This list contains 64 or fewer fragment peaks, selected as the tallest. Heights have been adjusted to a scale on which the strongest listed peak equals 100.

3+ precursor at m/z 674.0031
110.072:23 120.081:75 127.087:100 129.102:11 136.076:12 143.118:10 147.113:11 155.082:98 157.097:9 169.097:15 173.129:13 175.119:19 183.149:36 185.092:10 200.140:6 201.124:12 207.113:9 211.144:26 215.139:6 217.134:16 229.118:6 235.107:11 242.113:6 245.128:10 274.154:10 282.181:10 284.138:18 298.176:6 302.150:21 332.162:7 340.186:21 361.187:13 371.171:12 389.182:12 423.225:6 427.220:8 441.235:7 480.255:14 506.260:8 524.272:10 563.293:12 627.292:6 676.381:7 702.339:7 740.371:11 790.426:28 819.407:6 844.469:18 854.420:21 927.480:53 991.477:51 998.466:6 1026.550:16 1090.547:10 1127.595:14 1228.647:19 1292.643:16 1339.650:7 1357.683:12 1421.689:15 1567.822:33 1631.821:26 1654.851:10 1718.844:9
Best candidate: GPFSPLETTVHNLM(+15.99)FASR
Probability: 99%
Other candidates: none found
Molecular formula: C90H138N24O27S
Explained intensity: 85%
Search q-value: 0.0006
Residues the ladder does not order: G1-P2, P5-L6, F15-S17
Peak identities:
110.072 23 Imm-H
120.081 75 Imm-F
127.087 100 a2
129.102 11 ?
136.076 12 ?
143.118 10 ?
147.113 11 ?
155.082 98 b2
157.097 9 int SP-CO
169.097 15 ?
173.129 13 int TV-CO
175.119 19 y1
183.149 36 int PL-CO
185.092 10 int SP
200.140 6 ?
201.124 12 int TV
207.113 9 int FS-CO
211.144 26 int PL
215.139 6 ?
217.134 16 ?
229.118 6 ?
235.107 11 int FS
242.113 6 ?
245.128 10 y2-NH3
274.154 10 a3
282.181 10 ?
284.138 18 b3-H2O
298.176 6 int SPL
302.150 21 b3
332.162 7 int PFS
340.186 21 int PLE
361.187 13 a4
371.171 12 b4-H2O
389.182 12 b4
423.225 6 ?
427.220 8 int SPLE
441.235 7 int PLET
480.255 14 y4
506.260 8 ?
524.272 10 ?
563.293 12 y5-CH4SO
627.292 6 y5
676.381 7 y6-CH4SO
702.339 7 y12-H2O^2
740.371 11 y6
790.426 28 y7-CH4SO
819.407 6 ?
844.469 18 ?
854.420 21 y7
927.480 53 y8-CH4SO
991.477 51 y8
998.466 6 ?
1026.550 16 y9-CH4SO
1090.547 10 y9
1127.595 14 y10-CH4SO
1228.647 19 y11-CH4SO
1292.643 16 y11
1339.650 7 ?
1357.683 12 y12-CH4SO
1421.689 15 y12
1567.822 33 y14-CH4SO
1631.821 26 y14
1654.851 10 y15-CH4SO
1718.844 9 y15

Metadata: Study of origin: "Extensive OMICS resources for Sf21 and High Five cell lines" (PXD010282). The study covers Spodoptera frugiperda and Trichoplusia ni. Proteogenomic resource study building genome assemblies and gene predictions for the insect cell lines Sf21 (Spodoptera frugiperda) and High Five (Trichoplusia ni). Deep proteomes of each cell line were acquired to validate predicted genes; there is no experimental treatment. Recorded for this sample: strain: Sf21; material: cells; extract: tryptic peptides, high pH reversed-phase prefractionated; method: MaxQuant Andromeda peak list, HCD FTMS. The proteins were cleaved with trypsin. Charge deconvolution was applied to those fragments whose charge was readable.